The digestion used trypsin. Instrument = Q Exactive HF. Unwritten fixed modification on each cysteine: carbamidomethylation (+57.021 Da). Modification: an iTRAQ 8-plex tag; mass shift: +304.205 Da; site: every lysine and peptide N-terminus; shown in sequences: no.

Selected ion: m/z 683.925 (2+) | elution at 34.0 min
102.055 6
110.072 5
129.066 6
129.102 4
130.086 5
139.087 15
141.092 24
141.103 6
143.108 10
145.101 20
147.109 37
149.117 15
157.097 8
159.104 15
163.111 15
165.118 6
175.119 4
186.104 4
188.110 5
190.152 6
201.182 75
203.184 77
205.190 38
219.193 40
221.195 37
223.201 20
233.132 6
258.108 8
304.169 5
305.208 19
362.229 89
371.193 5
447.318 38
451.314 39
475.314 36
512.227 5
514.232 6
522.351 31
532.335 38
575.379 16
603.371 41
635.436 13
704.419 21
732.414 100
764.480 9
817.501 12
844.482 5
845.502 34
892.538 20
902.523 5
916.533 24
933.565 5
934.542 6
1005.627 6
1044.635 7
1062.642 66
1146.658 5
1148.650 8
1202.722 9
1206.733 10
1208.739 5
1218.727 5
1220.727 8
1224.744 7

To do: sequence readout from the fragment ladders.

Precursor m/z = 683.925, charge = 2+, neutral mass = 1365.835 Da.

The y series is read from the C-terminus and starts from water plus a proton (19.018):
y1 451.314: +432.296 = K(+304.21)
y2 522.351: +71.037 = A
y3 635.436: +113.085 = L/I
y4 764.480: +129.044 = E
y? 892.538: +128.058 = maybe Q, or A + G; order not shown
y? 1005.627: +113.089 = L/I
Going from the last y ion to the whole peptide (MH+): 361.22 = G with the terminal +304.21

b series, reading in from the N-terminus, initial value a proton (1.007):
b1 362.229: +361.222 = G with the terminal +304.21
b2 475.314: +113.085 = L/I
b3 532.335: +57.021 = G
b4 603.371: +71.036 = A
b5 732.414: +129.043 = E
b6 845.502: +113.088 = L/I
b7 916.533: +71.031 = A
Remaining mass between the last b ion and MH+ - H2O: 432.30 = K(+304.21)

The matched peptide is GLGAEIAK, calculated mass 1365.844 Da. Telling L from I takes more than these masses.

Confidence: 99%
Assigned peaks: 102.055 -> E immonium; 129.066 -> GA internal; 258.108 -> GAE internal; 305.208 -> cleaved tag; 362.229 -> b1; 447.318 -> a2; 451.314 -> y1; 475.314 -> b2; 522.351 -> y2; 532.335 -> b3; 575.379 -> a4; 603.371 -> b4; 635.436 -> y3; 704.419 -> a5; 732.414 -> b5; 764.480 -> y4; 817.501 -> y5-H2O; 845.502 -> b6; 892.538 -> y6; 916.533 -> b7; 1005.627 -> y7